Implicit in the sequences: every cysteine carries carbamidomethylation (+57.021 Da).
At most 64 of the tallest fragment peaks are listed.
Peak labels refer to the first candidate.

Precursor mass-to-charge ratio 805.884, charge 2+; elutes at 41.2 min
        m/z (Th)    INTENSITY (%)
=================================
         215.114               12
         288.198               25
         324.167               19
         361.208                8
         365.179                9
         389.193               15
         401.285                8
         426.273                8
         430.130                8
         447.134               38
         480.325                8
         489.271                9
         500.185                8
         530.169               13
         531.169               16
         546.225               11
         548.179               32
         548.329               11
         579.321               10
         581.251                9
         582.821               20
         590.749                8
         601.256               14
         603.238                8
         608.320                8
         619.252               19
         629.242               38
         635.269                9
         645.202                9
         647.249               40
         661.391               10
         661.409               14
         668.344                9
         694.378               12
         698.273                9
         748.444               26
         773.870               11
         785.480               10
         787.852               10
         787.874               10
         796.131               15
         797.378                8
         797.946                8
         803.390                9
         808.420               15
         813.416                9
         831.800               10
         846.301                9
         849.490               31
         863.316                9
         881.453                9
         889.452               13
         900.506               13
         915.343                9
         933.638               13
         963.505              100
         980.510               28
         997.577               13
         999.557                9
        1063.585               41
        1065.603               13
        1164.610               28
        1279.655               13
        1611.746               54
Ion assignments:
* 288.198 = y2
* 401.285 = y3
* 447.134 = b4
* 530.169 = b5-H2O
* 548.179 = b5
* 548.329 = y4
* 582.821 = y10²⁺
* 619.252 = a6
* 629.242 = b6-H2O
* 647.249 = b6
* 661.409 = y5
* 748.444 = y6
* 785.480 = y7-CH4SO
* 797.378 = precursor-NH3²⁺
* 849.490 = y7
* 863.316 = b8
* 1063.585 = y9
* 1164.610 = y10
* 1279.655 = y11
Possible peptides:
- TDDDTVDTSLM[+15.9949]LLR - 99%
Intensity explained: 40% | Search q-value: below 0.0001 | From protein: Peptidase, M16 family (CCNA_02721, A0A0H3CCX1) | Protein positions: 171-184 | Species: Caulobacter vibrioides | Measured neutral mass: 1609.753 Da

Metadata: Derived from Caulobacter vibrioides NA1000. The sample: strain: NA1000; medium: PYE. The protease here was trypsin. MS instrument: timsTOF Pro.